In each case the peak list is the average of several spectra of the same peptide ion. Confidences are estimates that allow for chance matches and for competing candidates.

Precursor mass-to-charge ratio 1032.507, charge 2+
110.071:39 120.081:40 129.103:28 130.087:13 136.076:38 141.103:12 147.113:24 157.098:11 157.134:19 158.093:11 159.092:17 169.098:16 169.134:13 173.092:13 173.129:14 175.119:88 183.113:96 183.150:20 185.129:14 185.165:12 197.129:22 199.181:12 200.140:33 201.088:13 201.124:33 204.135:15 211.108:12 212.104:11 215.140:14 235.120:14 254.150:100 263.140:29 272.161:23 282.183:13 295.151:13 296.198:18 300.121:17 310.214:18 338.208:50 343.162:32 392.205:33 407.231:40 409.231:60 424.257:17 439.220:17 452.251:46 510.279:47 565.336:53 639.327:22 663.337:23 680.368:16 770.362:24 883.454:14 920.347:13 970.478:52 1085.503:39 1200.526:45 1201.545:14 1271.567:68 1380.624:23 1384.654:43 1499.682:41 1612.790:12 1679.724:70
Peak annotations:
175.119	y1
409.231	y3
510.279	y4
639.327	y5
770.362	y6
883.454	y7
970.478	y8
1085.503	y9
1200.526	y10
1271.567	y11
1384.654	y12
1499.682	y13
338.208	b3
452.251	b4
565.336	b5
680.368	b6
158.093	y1-NH3
295.151	y2-NH3
392.205	y3-NH3
663.337	b6-NH3
197.129	a2
310.214	a3
424.257	a4
157.134	int. LA-CO
173.129	int. SL-CO
183.113	int. SL-H2O
185.129	int. LA
201.124	int. SL
235.120	int. PH
343.162	int. NLD
110.071	imm H
1201.545	y10 iso1
Suggested sequence: Q(pyro)LLNLDLADDSLMETPHR
Confidence in the match: near certain, 99%
Elemental formula: C88H142N24O31S; Monoisotopic mass: 2062.9994 Da; Intensity explained: 60%; Bonds covered: 14 of 17; Residues whose order the peaks leave open: Q1-L3, P16-H17

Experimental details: The sample derives from Escherichia coli. The fragmentation method was HCD.